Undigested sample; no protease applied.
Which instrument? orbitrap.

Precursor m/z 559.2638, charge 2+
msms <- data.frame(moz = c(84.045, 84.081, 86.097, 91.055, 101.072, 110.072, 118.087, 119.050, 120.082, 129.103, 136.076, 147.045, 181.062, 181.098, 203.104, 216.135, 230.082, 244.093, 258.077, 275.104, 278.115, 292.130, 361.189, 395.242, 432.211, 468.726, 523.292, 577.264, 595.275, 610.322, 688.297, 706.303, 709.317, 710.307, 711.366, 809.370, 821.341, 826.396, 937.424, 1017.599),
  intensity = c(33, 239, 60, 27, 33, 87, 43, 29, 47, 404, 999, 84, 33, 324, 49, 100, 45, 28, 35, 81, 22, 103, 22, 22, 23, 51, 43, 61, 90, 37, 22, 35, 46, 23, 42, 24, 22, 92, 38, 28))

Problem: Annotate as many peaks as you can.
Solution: 84.045 = imm Q-NH3 | 84.081 = imm K-NH3 | 101.072 = imm Q | 118.087 = y1 | 136.076 = imm Y | 216.135 = SK internal | 244.093 = QD internal | 275.104 = b2-NH3 | 278.115 = YN internal | 292.130 = b2 | 432.211 = DTSK internal | 468.726 = y8-H2O 2+ | 523.292 = y4 | 610.322 = y5 | 706.303 = b6-NH3 | 711.366 = y6 | 809.370 = y7-NH3 | 826.396 = y7 | 937.424 = y8-NH3

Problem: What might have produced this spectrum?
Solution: YQDTSKYNV, probability 99%

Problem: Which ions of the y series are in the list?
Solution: y1, y4, y5, y6 and y7.

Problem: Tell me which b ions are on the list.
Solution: b2.